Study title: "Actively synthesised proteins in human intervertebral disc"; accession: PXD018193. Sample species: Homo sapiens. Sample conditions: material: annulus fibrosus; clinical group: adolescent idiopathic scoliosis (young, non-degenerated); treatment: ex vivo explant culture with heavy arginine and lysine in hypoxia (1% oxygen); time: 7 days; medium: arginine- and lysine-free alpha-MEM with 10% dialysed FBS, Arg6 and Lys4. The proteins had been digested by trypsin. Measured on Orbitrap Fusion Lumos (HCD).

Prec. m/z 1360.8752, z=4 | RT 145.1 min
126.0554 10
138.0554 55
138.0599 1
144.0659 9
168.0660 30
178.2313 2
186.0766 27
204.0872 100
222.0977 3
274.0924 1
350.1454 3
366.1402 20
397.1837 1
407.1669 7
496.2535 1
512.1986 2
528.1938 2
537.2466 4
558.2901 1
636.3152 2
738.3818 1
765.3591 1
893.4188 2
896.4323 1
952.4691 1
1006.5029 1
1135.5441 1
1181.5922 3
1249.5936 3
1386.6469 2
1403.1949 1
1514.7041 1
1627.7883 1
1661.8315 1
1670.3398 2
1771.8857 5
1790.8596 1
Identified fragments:
m/z 138.0554: oxonium HexNAc fragment
m/z 144.0659: oxonium HexNAc fragment
m/z 168.0660: oxonium HexNAc-2H2O
m/z 186.0766: oxonium HexNAc-H2O
m/z 204.0872: oxonium HexNAc
m/z 274.0924: oxonium NeuAc-H2O
m/z 366.1402: oxonium HexHexNAc
m/z 397.1837: internal-PNNA
m/z 496.2535: b5+
m/z 512.1986: oxonium HexHexNAcFuc
m/z 528.1938: oxonium Hex2HexNAc
m/z 537.2466: y5+
m/z 636.3152: y6+
m/z 738.3818: b7+
m/z 765.3591: y7+
m/z 893.4188: y8+
m/z 952.4691: y16++
m/z 1006.5029: y9+
m/z 1135.5441: y10+
m/z 1181.5922: Y1+++
m/z 1249.5936: y11+
m/z 1386.6469: y12+
m/z 1514.7041: y13+
m/z 1627.7883: y14+
m/z 1670.3398: Y0++
m/z 1771.8857: Y1++
m/z 1790.8596: y15+
Best hit: VPNNALEGLENLTALYLQHNEIQEVGSSMR with an N-glycan of about 2101 Da, composition not settled (fairly confident, 90%)
Precursor neutral mass: 5439.472 Da